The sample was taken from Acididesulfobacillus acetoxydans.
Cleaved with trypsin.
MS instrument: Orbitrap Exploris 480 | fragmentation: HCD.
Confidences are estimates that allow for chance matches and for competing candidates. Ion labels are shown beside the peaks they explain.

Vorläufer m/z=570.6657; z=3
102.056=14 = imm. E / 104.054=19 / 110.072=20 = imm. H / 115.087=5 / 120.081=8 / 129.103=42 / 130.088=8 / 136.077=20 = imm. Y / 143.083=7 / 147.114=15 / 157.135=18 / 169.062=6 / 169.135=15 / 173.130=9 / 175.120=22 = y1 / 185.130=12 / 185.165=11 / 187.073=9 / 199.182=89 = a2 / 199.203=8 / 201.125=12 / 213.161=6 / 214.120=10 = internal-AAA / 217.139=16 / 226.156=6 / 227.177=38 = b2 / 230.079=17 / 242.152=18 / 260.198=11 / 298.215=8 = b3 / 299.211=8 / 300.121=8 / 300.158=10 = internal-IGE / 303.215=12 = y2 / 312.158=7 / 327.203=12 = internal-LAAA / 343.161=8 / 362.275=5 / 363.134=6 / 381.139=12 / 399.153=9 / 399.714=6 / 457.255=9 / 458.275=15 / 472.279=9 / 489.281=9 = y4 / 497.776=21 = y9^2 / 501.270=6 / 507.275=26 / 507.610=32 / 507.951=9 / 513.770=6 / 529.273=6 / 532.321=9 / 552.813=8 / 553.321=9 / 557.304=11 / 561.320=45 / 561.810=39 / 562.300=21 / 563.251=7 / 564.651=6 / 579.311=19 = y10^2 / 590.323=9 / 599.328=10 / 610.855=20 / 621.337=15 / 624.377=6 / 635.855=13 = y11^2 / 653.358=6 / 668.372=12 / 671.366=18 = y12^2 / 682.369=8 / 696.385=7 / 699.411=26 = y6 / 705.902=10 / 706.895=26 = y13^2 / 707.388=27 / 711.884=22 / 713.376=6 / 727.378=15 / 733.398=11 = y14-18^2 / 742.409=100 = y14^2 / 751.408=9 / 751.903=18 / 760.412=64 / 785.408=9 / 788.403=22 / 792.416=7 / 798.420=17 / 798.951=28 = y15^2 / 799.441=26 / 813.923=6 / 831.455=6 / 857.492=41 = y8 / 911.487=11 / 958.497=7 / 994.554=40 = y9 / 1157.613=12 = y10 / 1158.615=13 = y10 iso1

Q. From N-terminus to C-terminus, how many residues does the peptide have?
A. Length: 16 residues.

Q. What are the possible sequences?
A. LLAAAIYHGTPIGEKR (very high)

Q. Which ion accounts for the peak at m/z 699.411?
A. Ion y6 is the peak at m/z 699.411: the last 6 residues (PIGEKR), charge 1+.

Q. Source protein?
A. CRISPR-associated protein TM1802 (DEACI_0127, A0A8S0Y048), residues 466 to 481.

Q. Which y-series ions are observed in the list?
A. y1, y2, y4, y6, y8, y9, y10, y11, y12, y13, y14 and y15.